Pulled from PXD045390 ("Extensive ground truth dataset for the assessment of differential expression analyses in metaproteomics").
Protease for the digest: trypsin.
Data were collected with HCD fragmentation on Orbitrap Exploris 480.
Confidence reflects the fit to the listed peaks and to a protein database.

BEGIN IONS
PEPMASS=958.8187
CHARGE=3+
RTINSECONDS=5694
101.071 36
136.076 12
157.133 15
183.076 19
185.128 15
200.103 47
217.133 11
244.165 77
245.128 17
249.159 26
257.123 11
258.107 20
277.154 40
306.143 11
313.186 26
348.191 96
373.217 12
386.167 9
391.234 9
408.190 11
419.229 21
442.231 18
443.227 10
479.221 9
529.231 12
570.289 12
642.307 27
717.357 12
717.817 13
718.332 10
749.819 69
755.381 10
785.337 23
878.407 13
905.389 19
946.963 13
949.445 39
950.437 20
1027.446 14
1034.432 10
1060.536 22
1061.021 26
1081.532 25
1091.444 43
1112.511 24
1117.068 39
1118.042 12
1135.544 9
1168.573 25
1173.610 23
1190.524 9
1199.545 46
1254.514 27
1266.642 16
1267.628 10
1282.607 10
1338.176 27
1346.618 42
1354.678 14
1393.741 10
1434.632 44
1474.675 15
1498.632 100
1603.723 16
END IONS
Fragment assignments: y4 (479.221); y10 (1081.532); y11 (1168.573); y12 (1267.628); y13 (1354.678); y19^2 (946.963); y21^2 (1060.536); y23^2 (1173.610); y27^2 (1338.176); b2 (200.103); b3 (257.123); b6 (529.231); b24^2 (1117.068); y14-17 (1474.675); b2-17 (183.076); Q immonium (101.071); Y immonium (136.076)
Best candidate: AQGSGQIINLSSIGGHSVSPTAAVYC(cam)ATK
ID confidence: fairly confident
Other contenders: -
PTMs: carbamidomethylation on C26 | Monoisotopic mass: 2873.4342 Da | Intensity explained: 24% | Cleavages seen: 11 of 28 | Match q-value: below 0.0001 | Neutral mass: 2873.434 Da | Residues whose order the peaks leave open: A1-Q2, S4-Q6, N9-L10, S11-H16, P20-V24, C26-K29
Probably mixed in: ALQEQFSYANEMM(ox)IPK (2+, m/z 958.45): b2 (185.128); y2 (244.165); b3 (313.186); b4 (442.231); b5 (570.289); b6 (717.357); y7 (878.407); y8 (949.445); y9 (1112.511); y10 (1199.545); y11 (1346.618)